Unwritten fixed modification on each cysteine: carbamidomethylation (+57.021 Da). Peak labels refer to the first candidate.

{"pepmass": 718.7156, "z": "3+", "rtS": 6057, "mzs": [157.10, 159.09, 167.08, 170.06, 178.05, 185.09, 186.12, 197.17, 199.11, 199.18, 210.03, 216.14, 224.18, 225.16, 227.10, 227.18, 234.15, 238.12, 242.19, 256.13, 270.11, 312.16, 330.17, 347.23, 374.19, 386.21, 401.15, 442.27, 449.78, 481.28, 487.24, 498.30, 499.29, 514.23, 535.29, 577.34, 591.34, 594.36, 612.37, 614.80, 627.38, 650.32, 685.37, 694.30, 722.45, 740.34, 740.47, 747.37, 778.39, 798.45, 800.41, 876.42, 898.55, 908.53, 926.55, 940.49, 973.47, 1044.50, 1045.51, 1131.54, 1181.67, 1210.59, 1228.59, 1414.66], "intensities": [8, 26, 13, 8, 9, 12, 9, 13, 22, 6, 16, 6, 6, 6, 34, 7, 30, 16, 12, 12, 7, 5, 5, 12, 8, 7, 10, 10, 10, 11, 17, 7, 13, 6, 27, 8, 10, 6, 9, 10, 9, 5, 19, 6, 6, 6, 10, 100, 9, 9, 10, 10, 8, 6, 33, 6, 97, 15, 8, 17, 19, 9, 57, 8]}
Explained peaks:
234.15: y2 +SK
347.23: y3 +L
535.29: y5 +GM
650.32: y6 +D
747.37: y7 +P
374.19: y7(2+)
876.42: y8 +E
973.47: y9 +P
487.24: y9(2+)
1044.50: y10 +A
1131.54: y11 +S
1228.59: y12 +P
614.80: y12(2+)
1414.66: y13 +W
242.19: b2 +KL
442.27: b4 +AE
499.29: b5 +G
627.38: b6 +K
740.47: b7 +L
926.55: b8 +W
1181.67: b11 +PSA
591.34: b11(2+)
216.14: y2-H2O
1210.59: y12-H2O
224.18: b2-H2O
225.16: b2-NH3
481.28: b5-H2O
722.45: b7-H2O
908.53: b8-H2O
898.55: a8
157.10: int PS-CO
167.08: int PS-H2O
185.09: int PS
186.12: int GK
199.11: int PE-CO
227.10: int PE
238.12: int PSA-H2O
256.13: int PSA
270.11: int PDG
386.21: int AEGK
401.15: int PDGM
514.23: int PDGML
159.09: imm. W
Peptide matches:
1. KLAEGKLWPSAPEPDGMLSK	99%
Modified residues: none
Elemental formula: C97H156N24O29S
Calculated mass: 2153.1191 Da
Matched intensity: 81%
Bond coverage: 15 of 19
Source protein: Uncharacterized protein (LtaPh_3654300, A0A640KW84)
Residues: 135-154
Taxon: Leishmania tarentolae
Measured neutral mass: 2153.125 Da
Stretches of unproven order: K1-L2, A3-E4, G16-M17, S19-K20

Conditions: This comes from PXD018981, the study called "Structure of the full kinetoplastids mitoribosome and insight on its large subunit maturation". The study covers Leishmania tarentolae and Trypanosoma cruzi cruzi. Proteins precipitated in cold ammonium acetate/methanol, digested with trypsin, analysed by nanoLC-MS/MS on a Q Exactive Plus with EASY-nanoLC 1000, label-free. Proteins were proteolysed with trypsin. MS/MS fragmentation: HCD.